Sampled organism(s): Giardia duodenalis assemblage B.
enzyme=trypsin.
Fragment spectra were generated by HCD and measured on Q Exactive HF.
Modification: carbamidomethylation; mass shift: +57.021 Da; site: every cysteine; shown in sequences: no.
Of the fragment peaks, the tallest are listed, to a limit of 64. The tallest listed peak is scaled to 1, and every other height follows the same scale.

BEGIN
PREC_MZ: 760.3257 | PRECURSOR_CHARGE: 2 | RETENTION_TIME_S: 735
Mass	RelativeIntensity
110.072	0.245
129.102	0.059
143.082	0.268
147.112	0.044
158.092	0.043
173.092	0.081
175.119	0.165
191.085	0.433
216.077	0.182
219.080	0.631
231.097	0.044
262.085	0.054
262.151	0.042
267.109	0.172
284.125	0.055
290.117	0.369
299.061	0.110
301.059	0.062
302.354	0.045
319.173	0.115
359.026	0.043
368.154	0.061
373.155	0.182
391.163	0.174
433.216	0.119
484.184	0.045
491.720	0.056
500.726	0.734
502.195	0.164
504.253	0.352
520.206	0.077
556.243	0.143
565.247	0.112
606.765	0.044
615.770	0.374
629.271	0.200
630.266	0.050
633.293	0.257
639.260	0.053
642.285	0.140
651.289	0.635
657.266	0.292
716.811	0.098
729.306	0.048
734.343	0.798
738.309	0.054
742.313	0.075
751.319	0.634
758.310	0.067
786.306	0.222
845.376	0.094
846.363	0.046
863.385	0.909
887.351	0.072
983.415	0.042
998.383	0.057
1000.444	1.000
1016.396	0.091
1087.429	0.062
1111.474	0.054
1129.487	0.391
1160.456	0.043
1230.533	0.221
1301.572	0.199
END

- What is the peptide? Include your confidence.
  SMATEHETEANGSR
Reliability: very high, 99%

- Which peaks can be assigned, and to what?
  175.119 (y1), 262.151 (y2), 319.173 (y3), 433.216 (y4), 504.253 (y5), 633.293 (y6), 734.343 (y7), 863.385 (y8), 1000.444 (y9), 500.726 (y9^2), 1129.487 (y10), 565.247 (y10^2), 1230.533 (y11), 615.770 (y11^2), 1301.572 (y12), 651.289 (y12^2), 716.811 (y13^2), 219.080 (b2), 290.117 (b3), 391.163 (b4), 520.206 (b5), 657.266 (b6), 786.306 (b7), 887.351 (b8), 1016.396 (b9), 1087.429 (b10), 158.092 (y1-NH3), 845.376 (y8-H2O), 846.363 (y8-NH3), 983.415 (y9-NH3), 491.720 (y9-H2O^2), 1111.474 (y10-H2O), 556.243 (y10-H2O^2), 606.765 (y11-H2O^2), 642.285 (y12-H2O^2), 373.155 (b4-H2O), 502.195 (b5-H2O), 639.260 (b6-H2O), 998.383 (b9-H2O), 191.085 (a2), 629.271 (a6), 758.310 (a7), 751.319 (parent-H2O^2), 173.092 (int AT), 231.097 (int TE), 267.109 (int EH), 368.154 (int TEH), 110.072 (immonium H)

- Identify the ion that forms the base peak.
  The ion observed at m/z 1000.444 is y9. It represents the last 9 residues (HETEANGSR), charge 1+.

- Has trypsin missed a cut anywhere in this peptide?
  It has none.

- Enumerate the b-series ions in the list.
  b2, b3, b4, b5, b6, b7, b8, b9 and b10.